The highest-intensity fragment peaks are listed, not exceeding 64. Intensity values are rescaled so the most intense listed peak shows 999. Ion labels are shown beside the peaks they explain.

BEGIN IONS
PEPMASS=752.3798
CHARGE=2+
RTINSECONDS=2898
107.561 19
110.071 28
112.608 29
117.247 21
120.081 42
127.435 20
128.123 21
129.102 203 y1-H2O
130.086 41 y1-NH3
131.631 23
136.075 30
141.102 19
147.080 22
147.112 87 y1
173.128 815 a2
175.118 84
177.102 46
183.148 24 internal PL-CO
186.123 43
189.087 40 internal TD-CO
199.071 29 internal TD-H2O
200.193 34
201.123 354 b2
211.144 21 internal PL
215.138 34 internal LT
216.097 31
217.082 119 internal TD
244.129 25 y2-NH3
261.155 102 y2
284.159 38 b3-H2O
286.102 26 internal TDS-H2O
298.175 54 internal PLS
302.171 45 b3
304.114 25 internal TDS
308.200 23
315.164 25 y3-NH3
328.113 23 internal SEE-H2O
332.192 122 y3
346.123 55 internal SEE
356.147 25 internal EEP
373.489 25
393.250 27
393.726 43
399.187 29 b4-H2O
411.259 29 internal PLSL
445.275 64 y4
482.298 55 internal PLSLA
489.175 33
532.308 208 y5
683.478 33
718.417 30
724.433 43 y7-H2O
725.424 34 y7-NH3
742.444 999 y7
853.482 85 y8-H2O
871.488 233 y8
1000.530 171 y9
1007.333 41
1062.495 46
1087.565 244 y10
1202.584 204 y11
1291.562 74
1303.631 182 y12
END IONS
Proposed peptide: SLTDSEEPLSLANK
ID confidence: confident, 99%
PTMs: none
Molecular formula: C63H106N16O26
Theoretical neutral mass: 1502.7464 Da
Error: -0.9 ppm
Cleavages seen: 11 of 13
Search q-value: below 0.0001
Order not fixed by the main ion series: S1-L2, P8-L9

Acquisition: The sample originates from Schistosoma mansoni. Dissected worm fragments were sonicated, denatured with RapiGest, reduced, alkylated and trypsin-digested; 700 ng of peptides per run were separated over a 90 min gradient on a Q Exactive HF in positive mode with Top16 DDA. Conditions of this sample: material: esophageal fragment of adult worm; time: adult, 45 days after mouse infection. Proteins were digested with trypsin. The instrument was Q Exactive HF.